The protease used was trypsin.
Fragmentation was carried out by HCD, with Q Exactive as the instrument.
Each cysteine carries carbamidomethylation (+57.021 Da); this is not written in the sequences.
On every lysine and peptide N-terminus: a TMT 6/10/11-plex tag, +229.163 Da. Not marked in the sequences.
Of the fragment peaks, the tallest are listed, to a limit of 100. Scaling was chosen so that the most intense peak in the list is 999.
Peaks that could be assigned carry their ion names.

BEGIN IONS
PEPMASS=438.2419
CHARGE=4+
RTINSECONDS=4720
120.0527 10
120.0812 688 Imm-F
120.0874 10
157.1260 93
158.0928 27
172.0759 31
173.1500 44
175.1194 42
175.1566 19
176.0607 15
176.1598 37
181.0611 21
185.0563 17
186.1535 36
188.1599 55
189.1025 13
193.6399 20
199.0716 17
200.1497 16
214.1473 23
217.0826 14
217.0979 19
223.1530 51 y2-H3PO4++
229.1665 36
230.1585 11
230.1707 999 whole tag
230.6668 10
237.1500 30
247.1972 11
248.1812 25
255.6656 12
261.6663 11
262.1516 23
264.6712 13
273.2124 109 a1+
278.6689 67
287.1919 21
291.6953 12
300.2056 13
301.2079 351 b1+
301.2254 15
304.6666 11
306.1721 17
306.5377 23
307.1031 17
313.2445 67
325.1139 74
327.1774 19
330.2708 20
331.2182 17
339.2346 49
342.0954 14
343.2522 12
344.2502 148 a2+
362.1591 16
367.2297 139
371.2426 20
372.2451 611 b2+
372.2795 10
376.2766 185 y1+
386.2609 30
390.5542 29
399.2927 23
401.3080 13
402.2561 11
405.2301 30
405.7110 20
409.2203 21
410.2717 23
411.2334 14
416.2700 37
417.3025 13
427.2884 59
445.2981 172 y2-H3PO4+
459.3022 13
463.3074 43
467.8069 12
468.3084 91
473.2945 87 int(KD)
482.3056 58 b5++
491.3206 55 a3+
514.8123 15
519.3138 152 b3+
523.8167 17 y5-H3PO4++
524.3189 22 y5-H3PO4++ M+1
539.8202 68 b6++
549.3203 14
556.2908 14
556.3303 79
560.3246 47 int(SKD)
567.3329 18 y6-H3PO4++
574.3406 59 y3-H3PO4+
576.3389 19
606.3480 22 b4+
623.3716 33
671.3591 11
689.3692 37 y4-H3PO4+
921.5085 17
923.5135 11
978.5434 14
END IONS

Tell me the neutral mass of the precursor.
Take the m/z, subtract 1.00728, multiply what remains by 4, and you get 1748.938 Da.

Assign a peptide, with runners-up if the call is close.
AAFSKDES[+79.9663]K
Reliability: firm, 99%
Other contenders: none found